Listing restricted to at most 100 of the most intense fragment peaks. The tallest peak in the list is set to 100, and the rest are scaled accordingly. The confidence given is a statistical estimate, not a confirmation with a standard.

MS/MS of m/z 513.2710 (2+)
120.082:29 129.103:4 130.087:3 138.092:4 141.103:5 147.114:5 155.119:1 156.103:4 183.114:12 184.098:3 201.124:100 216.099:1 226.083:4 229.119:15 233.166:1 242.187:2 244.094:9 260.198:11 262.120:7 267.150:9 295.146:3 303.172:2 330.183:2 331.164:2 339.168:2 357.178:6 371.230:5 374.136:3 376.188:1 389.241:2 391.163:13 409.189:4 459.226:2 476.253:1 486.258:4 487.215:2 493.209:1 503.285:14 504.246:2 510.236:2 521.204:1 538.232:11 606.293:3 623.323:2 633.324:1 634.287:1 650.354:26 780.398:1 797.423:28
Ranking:
- DLFFNEIK - 99%
Modifications: none | Molecular formula: C49H72N10O14 | Explained intensity: 85% | Backbone bonds with an ion: 6 of 7 | Neutral mass: 1024.527 Da
Fragment annotation: imm. F (120.082), y1-H2O (129.103), y1-NH3 (130.087), y1 (147.114), a2 (201.124), internal NE-CO (216.099), internal NE-H2O (226.083), b2 (229.119), y2-H2O (242.187), internal NE (244.094), y2 (260.198), internal FN (262.120), internal FF-CO (267.150), internal FF (295.146), internal NEI-H2O (339.168), internal NEI (357.178), y3-H2O (371.230), b3 (376.188), y3 (389.241), internal FNE (391.163), internal FFN (409.189), y4-NH3 (486.258), y4 (503.285), internal FNEI (504.246), internal FFNE (538.232), y5-NH3 (633.324), y5 (650.354), y6-NH3 (780.398), y6 (797.423)

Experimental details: Sampled organism(s): Homo sapiens. Proteolysis was carried out with trypsin. Fragmentation = HCD.